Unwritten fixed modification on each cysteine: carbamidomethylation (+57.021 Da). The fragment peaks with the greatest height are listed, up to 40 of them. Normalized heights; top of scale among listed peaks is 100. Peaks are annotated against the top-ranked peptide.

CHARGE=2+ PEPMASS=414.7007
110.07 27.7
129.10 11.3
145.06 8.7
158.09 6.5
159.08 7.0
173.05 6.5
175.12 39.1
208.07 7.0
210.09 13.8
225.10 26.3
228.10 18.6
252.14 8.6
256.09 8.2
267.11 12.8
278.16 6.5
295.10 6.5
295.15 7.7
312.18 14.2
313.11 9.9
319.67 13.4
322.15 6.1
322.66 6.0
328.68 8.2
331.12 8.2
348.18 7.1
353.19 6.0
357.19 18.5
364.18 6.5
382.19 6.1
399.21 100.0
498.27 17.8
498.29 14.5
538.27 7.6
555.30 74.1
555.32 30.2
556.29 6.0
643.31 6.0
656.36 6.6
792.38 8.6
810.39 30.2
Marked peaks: 110.07 is imm. H; 145.06 is a2; 158.09 is y1-NH3; 159.08 is GT internal; 173.05 is b2; 175.12 is y1; 225.10 is SH internal; 256.09 is b3-H2O; 278.16 is y5^2; 295.15 is y2-NH3; 312.18 is y2; 319.67 is y6-H2O^2; 328.68 is y6^2; 331.12 is b4; 348.18 is y7-H2O^2; 357.19 is y7^2; 399.21 is y3; 498.27 is y4; 538.27 is y5-NH3; 555.30 is y5
Best hit: DGTGVSHR
Estimated probability: 99%
PTMs: none
Chemical formula: C32H53N13O13
Calculated mass: 827.3886 Da
Mass error: -2.1 ppm
Explained intensity: 65%
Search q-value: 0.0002
Observed mass: 827.387 Da

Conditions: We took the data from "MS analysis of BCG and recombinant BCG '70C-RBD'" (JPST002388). Recorded for this sample: organism: Mycobacterium bovis BCG; medium: Sauton medium; extract: SDS-PAGE gel band, in-gel trypsin digest. Digestion was done with trypsin. For these measurements the instrument was TripleTOF 5600.